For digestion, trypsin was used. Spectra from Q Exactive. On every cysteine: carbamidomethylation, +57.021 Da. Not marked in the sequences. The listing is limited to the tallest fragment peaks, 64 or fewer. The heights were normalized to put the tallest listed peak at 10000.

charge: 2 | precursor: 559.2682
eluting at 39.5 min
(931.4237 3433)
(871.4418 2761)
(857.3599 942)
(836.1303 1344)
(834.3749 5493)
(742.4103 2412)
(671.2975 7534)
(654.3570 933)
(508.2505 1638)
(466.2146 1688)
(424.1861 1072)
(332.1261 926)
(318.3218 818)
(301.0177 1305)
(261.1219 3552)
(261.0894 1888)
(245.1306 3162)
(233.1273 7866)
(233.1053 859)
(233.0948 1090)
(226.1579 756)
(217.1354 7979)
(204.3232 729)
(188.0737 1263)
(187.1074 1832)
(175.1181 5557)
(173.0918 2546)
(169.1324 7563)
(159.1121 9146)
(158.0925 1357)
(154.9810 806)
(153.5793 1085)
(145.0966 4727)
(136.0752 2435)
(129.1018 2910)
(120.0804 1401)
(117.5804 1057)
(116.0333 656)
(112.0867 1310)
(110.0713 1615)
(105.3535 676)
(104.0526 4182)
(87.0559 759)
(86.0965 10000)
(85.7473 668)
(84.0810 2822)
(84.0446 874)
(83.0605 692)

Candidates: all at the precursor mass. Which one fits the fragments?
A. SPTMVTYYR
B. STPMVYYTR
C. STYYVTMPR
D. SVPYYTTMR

Option D, SVPYYTTMR. Matched b and y fragment ions: 1 for A, 1 for B, 1 for C and 6 for D.

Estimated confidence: very strong
Assignments:
mz,ion
175.1181,y1 +R
508.2505,y4 +TTM
834.3749,y6 +YY
931.4237,y7 +P
466.2146,y7++
187.1074,b2 +SV
158.0925,y1-NH3
159.1121,a2
424.1861,internal PYY
104.0526,imm M
112.0867,imm R-NH3
136.0752,imm Y